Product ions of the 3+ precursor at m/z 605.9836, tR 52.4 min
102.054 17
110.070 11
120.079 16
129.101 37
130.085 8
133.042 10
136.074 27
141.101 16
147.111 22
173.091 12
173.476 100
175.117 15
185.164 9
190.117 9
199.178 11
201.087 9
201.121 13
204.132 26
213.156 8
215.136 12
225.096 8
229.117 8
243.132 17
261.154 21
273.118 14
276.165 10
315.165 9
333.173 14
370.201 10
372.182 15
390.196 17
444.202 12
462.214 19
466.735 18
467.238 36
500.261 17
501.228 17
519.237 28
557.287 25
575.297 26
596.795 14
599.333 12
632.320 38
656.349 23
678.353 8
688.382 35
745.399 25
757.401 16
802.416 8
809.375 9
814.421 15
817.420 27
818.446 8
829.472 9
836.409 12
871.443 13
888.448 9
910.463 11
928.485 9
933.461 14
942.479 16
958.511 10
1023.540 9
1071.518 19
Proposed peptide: [Carbamidomethyl]-KLEEVTGNAELLEEGK
Confidence: very weak, 25%
Lower-ranked matches: KLE[Carbamidomethyl]EVTGNAELLEEGK (very weak, 10%); KLEE[Carbamidomethyl]VTGNAELLEEGK (very weak, 10%); KLEEVTGNAELLE[Carbamidomethyl]EGK (very weak, 10%); other (weak, 45%)
Neutral mass: 1814.929 Da
Annotation, assuming the first:
imm E 102.054
y1-H2O 129.101
y1-NH3 130.085
b2-H2O^2 141.101
y1 147.111
y2 204.132
int. TGN 273.118
y3-H2O 315.165
y3 333.173
b6-H2O^2 370.201
int. VTGN 372.182
y4-H2O 444.202
y4 462.214
b4 557.287
y5 575.297
b5 656.349
y6 688.382
b6 757.401
b7 814.421
y7 817.420
b8-H2O 910.463

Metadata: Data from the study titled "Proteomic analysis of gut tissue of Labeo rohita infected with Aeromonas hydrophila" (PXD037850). Organism: Labeo rohita. Sample conditions: material: intestine tissue; treatment: vehicle (PBS injection); time: 48 hours post infection. Cleaved with trypsin. How were the spectra acquired? On Orbitrap Fusion, using HCD.